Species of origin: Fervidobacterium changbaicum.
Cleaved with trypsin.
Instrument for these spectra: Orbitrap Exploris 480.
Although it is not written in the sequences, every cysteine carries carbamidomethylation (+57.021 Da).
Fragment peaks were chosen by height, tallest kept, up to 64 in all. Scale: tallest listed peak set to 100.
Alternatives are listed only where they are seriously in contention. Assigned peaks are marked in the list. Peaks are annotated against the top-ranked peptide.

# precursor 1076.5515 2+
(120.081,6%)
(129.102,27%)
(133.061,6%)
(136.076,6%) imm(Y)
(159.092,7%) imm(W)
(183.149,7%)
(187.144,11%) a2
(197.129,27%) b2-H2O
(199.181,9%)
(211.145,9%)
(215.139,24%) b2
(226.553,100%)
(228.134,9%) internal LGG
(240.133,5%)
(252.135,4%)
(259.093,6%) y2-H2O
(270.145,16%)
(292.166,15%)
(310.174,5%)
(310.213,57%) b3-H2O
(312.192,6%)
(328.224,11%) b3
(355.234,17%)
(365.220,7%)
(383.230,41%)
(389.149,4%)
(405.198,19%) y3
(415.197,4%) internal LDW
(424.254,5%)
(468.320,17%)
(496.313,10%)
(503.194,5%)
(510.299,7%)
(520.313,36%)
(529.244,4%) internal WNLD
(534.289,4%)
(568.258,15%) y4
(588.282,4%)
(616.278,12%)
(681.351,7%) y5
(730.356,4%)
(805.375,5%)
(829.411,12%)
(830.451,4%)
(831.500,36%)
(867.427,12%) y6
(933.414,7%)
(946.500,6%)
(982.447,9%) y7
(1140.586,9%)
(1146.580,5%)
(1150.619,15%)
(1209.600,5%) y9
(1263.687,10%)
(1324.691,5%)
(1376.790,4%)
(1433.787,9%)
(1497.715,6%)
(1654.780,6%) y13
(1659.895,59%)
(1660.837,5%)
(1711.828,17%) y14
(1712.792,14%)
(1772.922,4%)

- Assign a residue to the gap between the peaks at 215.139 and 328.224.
  The two peaks differ by 113.085; this matches leucine or isoleucine (L/I), residue mass 113.084.

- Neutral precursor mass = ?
  2151.088 Da, the result of (m/z minus 1.00728) times 2.

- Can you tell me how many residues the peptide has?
  Residue count: 18.

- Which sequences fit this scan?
  1. ITLLGGTTWNLDWLYKEE 99%